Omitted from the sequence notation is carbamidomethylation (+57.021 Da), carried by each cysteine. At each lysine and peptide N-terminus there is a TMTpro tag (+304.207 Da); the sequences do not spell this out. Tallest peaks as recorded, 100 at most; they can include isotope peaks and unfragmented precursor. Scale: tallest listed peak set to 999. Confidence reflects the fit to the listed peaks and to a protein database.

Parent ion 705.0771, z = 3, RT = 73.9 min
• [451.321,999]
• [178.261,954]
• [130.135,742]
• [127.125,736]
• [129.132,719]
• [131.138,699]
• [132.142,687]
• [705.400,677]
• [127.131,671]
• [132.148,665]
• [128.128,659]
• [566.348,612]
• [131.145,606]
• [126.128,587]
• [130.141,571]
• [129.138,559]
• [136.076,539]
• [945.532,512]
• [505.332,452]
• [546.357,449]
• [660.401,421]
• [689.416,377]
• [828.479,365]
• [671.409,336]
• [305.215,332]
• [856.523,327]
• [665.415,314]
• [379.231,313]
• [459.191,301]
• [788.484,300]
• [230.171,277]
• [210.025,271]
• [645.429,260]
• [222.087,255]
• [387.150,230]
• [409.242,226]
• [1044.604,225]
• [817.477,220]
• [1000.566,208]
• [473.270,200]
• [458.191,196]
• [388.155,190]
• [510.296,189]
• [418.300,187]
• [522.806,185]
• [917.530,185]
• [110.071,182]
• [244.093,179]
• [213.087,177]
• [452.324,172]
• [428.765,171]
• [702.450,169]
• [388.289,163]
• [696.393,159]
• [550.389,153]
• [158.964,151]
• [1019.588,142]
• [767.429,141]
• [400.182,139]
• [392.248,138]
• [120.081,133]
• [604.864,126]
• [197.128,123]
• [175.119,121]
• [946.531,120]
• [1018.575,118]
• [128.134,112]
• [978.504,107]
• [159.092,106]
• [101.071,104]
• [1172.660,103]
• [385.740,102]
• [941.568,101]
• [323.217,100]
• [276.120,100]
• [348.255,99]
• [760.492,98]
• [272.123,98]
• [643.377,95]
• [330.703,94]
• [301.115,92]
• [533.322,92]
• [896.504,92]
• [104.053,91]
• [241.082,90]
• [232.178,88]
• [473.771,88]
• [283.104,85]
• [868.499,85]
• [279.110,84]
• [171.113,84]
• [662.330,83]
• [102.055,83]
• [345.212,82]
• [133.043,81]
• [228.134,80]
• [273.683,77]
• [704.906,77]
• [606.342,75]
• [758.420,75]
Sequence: LQVGDQVQLYVDK
Confidence: near certain, 99%
Mods: only the fixed ones
Chemical formula: C83[13C]14H159N19[15N]4O28
Precursor error: +0.9 ppm
Bonds covered: 12 of 12
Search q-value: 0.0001
From protein: Alanine--tRNA ligase, mitochondrial (Aars2, Q14CH7)
Peak annotations: 451.321 -> y1, 566.348 -> y2, 665.415 -> y3, 828.479 -> y4, 941.568 -> y5, 418.300 -> b1, 546.357 -> b2, 645.429 -> b3, 702.450 -> b4, 817.477 -> b5, 945.532 -> b6, 1044.604 -> b7, 1172.660 -> b8, 272.123 -> int. VGD, 301.115 -> int. GDQ, 400.182 -> int. QVGD, 101.071 -> imm. Q, 136.076 -> imm. Y, 305.215 -> cleaved tag, 126.128 -> tag reporter, 127.125 -> tag reporter, 127.131 -> tag reporter, 128.128 -> tag reporter, 128.134 -> tag reporter, 129.132 -> tag reporter, 129.138 -> tag reporter, 130.135 -> tag reporter, 130.141 -> tag reporter, 131.138 -> tag reporter, 131.145 -> tag reporter, 132.142 -> tag reporter, 132.148 -> tag reporter, 452.324 -> y1 13C, 946.531 -> b6 13C

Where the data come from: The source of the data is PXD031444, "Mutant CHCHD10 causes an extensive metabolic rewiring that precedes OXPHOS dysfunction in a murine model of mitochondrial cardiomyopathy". Taxonomy: Mus musculus. The sample: material: heart. The proteins were cleaved with trypsin. The peptide ions were fragmented by HCD; the mass spectrometer was Orbitrap Fusion Lumos.